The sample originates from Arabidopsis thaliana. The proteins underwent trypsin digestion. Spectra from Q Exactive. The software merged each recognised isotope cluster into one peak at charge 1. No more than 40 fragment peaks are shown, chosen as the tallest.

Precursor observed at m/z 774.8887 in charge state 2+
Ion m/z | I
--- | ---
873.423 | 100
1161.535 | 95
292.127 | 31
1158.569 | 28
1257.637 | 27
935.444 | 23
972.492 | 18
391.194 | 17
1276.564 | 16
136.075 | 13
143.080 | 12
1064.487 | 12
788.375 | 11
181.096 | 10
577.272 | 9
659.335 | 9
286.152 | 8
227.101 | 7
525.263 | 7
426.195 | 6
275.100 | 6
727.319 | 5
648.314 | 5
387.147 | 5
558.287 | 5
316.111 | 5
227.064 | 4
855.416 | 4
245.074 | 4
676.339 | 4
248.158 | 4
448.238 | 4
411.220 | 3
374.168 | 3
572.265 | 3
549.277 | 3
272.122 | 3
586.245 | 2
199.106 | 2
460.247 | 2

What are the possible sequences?
YQVWVPQAEVSDK [confident]

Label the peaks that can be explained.
imm Y at 136.08; b2-17 at 275.10; int. VW at 286.15; b2 at 292.13; b3-17 at 374.17; b3 at 391.19; int. PQAE at 426.20; y4 at 448.24; int. PQAEV at 525.26; a4 at 549.28; b4 at 577.27; y6 at 648.31; b5 at 676.34; y8-18 at 855.42; y8 at 873.42; b8 at 972.49; y10 at 1158.57; y11 at 1257.64